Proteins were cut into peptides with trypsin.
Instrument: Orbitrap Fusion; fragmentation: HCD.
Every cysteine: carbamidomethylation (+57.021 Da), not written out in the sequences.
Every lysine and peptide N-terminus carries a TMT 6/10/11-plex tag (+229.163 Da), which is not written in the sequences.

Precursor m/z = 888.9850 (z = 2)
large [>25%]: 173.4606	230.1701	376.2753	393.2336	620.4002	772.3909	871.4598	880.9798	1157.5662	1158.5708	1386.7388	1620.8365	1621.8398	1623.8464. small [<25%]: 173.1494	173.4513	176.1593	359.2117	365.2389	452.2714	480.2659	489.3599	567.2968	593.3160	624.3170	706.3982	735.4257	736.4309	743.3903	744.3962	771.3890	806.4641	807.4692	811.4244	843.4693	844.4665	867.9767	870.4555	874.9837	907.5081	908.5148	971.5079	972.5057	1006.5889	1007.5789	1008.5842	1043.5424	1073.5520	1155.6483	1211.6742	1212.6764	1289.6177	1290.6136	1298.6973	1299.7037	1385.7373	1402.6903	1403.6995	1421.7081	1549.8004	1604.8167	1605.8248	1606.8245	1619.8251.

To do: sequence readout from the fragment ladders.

For precursor m/z 888.9850 and charge 2+: neutral mass 1775.955 Da.

y series, C-terminal residue first, counted from water plus a proton (19.018):
y1 376.2753: +357.2575 = K(+229.16)
y2 489.3599: +113.0846 = L/I
y3 620.4002: +131.0403 = M
y4 735.4257: +115.0255 = D
y5 806.4641: +71.0384 = A
y6 907.5081: +101.0440 = T
y7 1006.5889: +99.0808 = V
Step from the final y ion to the whole peptide (MH+): 770.37 = residues left unassigned

Stepping through the b ions from the N-terminus, beginning from a proton (1.007):
b1 393.2336: +392.2263 = Y with the terminal +229.16
b2 480.2659: +87.0323 = S
b3 567.2968: +87.0309 = S
b4 624.3170: +57.0202 = G
b5 771.3890: +147.0720 = F
b6 870.4555: +99.0665 = V
b7 971.5079: +101.0524 = T
b9 1157.5662: +186.0583 = a gap, perhaps A + D, or E + G
Subtract the last b ion from the whole peptide (MH+, less water): 601.39 = residues left unassigned

We match the spectrum to YSSGFVTADMIK, calculated mass 1775.953 Da. The mass differences alone cannot distinguish L from I.

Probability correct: 99%
Fragment annotation:
376.2753 y1
489.3599 y2
620.4002 y3
735.4257 y4
806.4641 y5
907.5081 y6
1006.5889 y7
393.2336 b1
480.2659 b2
567.2968 b3
624.3170 b4
771.3890 b5
870.4555 b6
971.5079 b7
1157.5662 b9
365.2389 a1
452.2714 a2
743.3903 a5
230.1701 intact tag